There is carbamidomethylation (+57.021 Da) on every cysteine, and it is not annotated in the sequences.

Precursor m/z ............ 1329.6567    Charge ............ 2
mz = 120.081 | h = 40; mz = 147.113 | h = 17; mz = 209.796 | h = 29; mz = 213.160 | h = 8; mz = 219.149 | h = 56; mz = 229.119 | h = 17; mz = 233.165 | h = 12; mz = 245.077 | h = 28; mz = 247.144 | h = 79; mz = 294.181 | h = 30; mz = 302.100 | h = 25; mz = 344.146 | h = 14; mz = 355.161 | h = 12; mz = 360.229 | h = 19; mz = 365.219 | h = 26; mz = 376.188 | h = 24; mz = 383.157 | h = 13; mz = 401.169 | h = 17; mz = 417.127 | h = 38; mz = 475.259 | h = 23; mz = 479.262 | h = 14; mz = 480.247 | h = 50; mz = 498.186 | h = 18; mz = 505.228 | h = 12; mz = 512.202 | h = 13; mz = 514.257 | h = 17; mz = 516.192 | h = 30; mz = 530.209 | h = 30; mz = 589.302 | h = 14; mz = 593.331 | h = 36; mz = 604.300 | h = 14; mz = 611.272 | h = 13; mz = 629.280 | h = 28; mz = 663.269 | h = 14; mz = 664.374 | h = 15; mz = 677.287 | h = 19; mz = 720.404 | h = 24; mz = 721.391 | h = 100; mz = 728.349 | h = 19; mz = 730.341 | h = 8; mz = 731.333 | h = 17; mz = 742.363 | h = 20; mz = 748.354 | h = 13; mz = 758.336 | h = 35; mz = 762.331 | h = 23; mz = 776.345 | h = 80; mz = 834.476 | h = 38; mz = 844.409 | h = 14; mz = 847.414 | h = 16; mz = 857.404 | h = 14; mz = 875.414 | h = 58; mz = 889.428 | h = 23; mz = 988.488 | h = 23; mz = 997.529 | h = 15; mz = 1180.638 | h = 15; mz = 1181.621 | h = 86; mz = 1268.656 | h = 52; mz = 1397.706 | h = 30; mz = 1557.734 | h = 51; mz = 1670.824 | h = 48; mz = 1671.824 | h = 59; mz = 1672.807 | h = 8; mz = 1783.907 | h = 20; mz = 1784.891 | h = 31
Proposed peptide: VFIDEGDVILCESPSYIGAIN(deam)AFK 0.98
Modified residues: deamidation on N21
Mass error: +2.0 ppm
Share of listed intensity explained: 73%
Backbone bonds with an ion: 20 of 23
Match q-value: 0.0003
From protein: Aminotransferase (CD630_36640, Q181R8)
Measured neutral mass: 2657.299 Da
Order taken from the database: V1-F2, G6-D7, P14-S15
Interpreted peaks: 147.113 is y1, 294.181 is y2, 365.219 is y3, 480.247 is y4, 593.331 is y5, 664.374 is y6, 721.391 is y7, 834.476 is y8, 997.529 is y9, 1181.621 is y11, 1268.656 is y12, 1397.706 is y13, 1557.734 is y14, 1670.824 is y15, 1783.907 is y16, 247.144 is b2, 360.229 is b3, 475.259 is b4, 604.300 is b5, 776.345 is b7, 875.414 is b8, 988.488 is b9, 758.336 is b7-H2O, 857.404 is b8-H2O, 219.149 is a2, 748.354 is a7, 213.160 is int VI, 229.119 is int ID, 245.077 is int DE, 302.100 is int DEG, 376.188 is int FID, 401.169 is int EGDV, 417.127 is int DEGD, 505.228 is int FIDE, 589.302 is int PSYIGA, 120.081 is imm. F, 1671.824 is y15 13C

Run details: The material is from Clostridioides difficile 630. Recorded for this sample: strain: 630; material: spores; extract: total spore proteins, urea 8 M. The peptides result from digestion with trypsin. The measurements used Q Exactive HF as the mass spectrometer and HCD for fragmentation.